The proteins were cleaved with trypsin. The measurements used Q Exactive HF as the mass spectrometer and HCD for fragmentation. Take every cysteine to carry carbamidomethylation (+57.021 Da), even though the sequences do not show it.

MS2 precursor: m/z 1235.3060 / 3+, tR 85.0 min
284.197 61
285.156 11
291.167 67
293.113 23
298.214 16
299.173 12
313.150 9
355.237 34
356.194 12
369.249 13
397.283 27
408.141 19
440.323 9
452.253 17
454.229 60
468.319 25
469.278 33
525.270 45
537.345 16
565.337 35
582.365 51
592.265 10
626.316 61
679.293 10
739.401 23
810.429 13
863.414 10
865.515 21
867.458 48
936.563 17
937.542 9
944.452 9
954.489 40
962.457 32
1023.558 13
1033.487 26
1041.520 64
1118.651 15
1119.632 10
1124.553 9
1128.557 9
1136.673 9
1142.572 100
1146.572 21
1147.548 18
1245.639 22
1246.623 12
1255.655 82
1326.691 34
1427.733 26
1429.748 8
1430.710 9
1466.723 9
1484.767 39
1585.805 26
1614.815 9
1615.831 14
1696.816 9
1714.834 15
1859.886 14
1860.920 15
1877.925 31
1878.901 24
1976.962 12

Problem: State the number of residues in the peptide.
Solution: It has 37 residues.

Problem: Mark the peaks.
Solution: 291.167 [y3], 454.229 [y4], 525.270 [y5], 626.316 [y6], 739.401 [y7], 810.429 [y8], 867.458 [y9], 954.489 [y10], 1041.520 [y11], 1142.572 [y12], 1255.655 [y13], 1326.691 [y14], 1427.733 [y15], 1484.767 [y16], 1585.805 [y17], 1714.834 [y18], 1877.925 [y19], 1976.962 [y20], 284.197 [b3], 397.283 [b4], 468.319 [b5], 582.365 [b6], 865.515 [b9], 936.563 [b10], 1136.673 [b12], 1614.815 [b16], 1124.553 [y12-18], 1696.816 [y18-18], 1859.886 [y19-18], 565.337 [b6-17], 1118.651 [b12-18], 1119.632 [b12-17], 440.323 [a5], 293.113 [int YE], 298.214 [int AII], 299.173 [int IAN], 369.249 [int AIIA], 408.141 [int YED], 1615.831 [b16+i]

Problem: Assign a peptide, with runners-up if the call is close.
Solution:
* VAIIANPSVASLYEDALVYETGTAITSSGALTAYSGK (confidence 99%)

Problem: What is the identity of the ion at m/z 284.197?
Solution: Peak m/z 284.197 -> b3: the first 3 residues (VAI), charge 1+.

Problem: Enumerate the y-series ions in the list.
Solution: y3, y4, y5, y6, y7, y8, y9, y10, y11, y12, y13, y14, y15, y16, y17, y18, y19 and y20.

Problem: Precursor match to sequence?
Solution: Computed m/z 1235.3033, giving +2.2 ppm error.